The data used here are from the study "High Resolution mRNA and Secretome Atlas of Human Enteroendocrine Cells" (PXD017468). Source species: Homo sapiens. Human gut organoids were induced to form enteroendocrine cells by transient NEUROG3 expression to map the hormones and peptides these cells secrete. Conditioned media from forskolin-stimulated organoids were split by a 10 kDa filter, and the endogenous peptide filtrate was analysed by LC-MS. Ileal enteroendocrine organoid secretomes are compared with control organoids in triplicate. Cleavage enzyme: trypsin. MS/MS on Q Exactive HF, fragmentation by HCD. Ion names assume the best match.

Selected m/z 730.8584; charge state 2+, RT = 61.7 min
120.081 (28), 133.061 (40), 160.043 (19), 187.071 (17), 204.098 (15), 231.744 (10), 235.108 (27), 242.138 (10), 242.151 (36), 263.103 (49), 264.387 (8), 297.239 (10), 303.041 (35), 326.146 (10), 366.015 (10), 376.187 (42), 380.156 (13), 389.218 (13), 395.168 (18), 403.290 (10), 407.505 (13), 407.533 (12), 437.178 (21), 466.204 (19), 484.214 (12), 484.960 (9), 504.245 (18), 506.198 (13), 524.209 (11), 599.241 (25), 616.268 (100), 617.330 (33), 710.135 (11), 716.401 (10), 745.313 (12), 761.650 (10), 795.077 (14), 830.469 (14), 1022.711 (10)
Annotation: 133.061 [y1 +N] | 204.098 [y2 +A] | 616.268 [y8] | 745.313 [y9 +E] | 263.103 [b2 +DF] | 376.187 [b3 +L] | 504.245 [b4 +Q] | 617.330 [b5 +L] | 716.401 [b6 +V] | 187.071 [y2-NH3] | 599.241 [y8-NH3] | 235.108 [a2] | 242.151 [int LQ] | 326.146 [int PGGGG] | 389.218 [int FLQ] | 120.081 [F immonium]
Match: DFLQLVEPGGGGSAN - very high, 99%
PTMs: none; Chemical formula: C63H97N17O23; Calculated mass: 1459.6943 Da; Mass error: +5.4 ppm; Cleavages seen: 8 of 14; Species: Homo sapiens; Cleavage: one end was not made by the enzyme